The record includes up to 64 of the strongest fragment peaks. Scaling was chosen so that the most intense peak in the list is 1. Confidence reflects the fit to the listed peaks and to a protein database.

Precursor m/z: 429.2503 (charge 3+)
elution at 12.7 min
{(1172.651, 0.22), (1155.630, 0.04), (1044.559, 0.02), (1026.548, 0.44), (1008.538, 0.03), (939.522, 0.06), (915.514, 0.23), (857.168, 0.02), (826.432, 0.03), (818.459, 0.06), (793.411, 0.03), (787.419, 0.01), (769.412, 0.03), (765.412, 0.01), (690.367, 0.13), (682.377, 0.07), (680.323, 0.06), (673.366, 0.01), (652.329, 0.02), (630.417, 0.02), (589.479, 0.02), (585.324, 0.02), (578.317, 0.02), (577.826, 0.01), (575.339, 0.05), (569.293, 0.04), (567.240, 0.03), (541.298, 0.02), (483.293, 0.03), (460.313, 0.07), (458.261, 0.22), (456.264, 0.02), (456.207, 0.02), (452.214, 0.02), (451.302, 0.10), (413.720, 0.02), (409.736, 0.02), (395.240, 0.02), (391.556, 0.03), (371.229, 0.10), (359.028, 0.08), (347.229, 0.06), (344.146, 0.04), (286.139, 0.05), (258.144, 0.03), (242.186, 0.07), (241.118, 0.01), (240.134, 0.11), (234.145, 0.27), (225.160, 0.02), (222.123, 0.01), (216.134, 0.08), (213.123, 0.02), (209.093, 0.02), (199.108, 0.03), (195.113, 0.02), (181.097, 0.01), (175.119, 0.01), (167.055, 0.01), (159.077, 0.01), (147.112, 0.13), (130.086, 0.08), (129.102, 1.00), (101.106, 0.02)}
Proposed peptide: LKEPKDDLISK
Chance of being right: 99%
Alternative assignments: n/a
Modified residues: none
Formula: C57H100N14O19
Error: +0.1 ppm
Bond coverage: 10 of 10
Protein: Cytochrome P450 55A2 (SMACR_06378, A0A8S8ZM84)
Location: 245-255
Neutral mass: 1284.729 Da
Order taken from the database: none
Ions assigned:
* 147.112 = y1+
* 234.145 = y2+
* 347.229 = y3+
* 460.313 = y4+
* 575.339 = y5+
* 690.367 = y6+
* 818.459 = y7+
* 409.736 = y7++
* 915.514 = y8+
* 458.261 = y8++
* 1044.559 = y9+
* 1172.651 = y10+
* 391.556 = y10+++
* 242.186 = b2+
* 371.229 = b3+
* 826.432 = b7+
* 413.720 = b7++
* 939.522 = b8+
* 129.102 = y1-H2O+
* 130.086 = y1-NH3+
* 216.134 = y2-H2O+
* 1026.548 = y9-H2O+
* 1155.630 = y10-NH3+
* 577.826 = y10-H2O++
* 578.317 = y10-NH3++
* 225.160 = b2-NH3+
* 240.134 = KE-H2O internal
* 258.144 = KE internal
* 344.146 = DDL internal
* 456.207 = PKDD internal
* 483.293 = KEPK internal
* 569.293 = PKDDL internal
* 682.377 = PKDDLI internal

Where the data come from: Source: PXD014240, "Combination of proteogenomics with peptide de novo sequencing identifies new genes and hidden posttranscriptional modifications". Organism(s): Sordaria macrospora. Recorded for this sample: strain: R19027 (wild type); genotype: wild type; genome: PRJNA391581; material: mycelium; time: 7 days; medium: BMM liquid medium; method: trypsin digestion, pH 8. Proteolysis was carried out with trypsin.